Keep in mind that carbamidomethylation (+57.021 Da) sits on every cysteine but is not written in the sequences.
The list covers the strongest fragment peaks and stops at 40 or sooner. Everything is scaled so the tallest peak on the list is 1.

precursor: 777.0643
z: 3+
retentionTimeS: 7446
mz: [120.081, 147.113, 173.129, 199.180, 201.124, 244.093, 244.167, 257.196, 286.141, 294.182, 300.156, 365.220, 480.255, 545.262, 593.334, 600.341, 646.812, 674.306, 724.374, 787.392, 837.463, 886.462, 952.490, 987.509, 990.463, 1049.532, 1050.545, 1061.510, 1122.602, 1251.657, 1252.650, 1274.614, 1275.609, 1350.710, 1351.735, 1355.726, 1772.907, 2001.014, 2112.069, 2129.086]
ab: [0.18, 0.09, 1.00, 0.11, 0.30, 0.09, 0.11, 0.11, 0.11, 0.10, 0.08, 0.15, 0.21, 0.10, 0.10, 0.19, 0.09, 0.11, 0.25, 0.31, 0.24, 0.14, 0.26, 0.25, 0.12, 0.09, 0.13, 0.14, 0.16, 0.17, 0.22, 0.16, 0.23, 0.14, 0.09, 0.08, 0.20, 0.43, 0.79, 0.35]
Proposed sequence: TVQDIK[+42.0106]DHVEAVDIMLDAFK
Probability: 90%
Other possibilities: none close
Modified residues: acetylation on K6
Chemical formula: C103H165N25O34S
Mass error: +1.7 ppm
Order not shown by the fragments: T1-V2, D4-I5, K6-H8, A11-V12
Peak assignments:
y1: 147.11
y2: 294.18
y3: 365.22
y4: 480.26
y5: 593.33
y6: 724.37
y7: 837.46
y8: 952.49
y10: 1122.60
y11: 1251.66
y12: 1350.71
y15: 1772.91
y17: 2001.01
y18: 2129.09
b2: 201.12
y18-NH3: 2112.07
a2: 173.13
internal QD: 244.09
internal K[+42.0106]D: 286.14
internal VEA: 300.16
imm F: 120.08
y11 M+1: 1252.65

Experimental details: The sample originates from Staphylococcus aureus. The digest was prepared with trypsin. These spectra were measured on Orbitrap Fusion Lumos.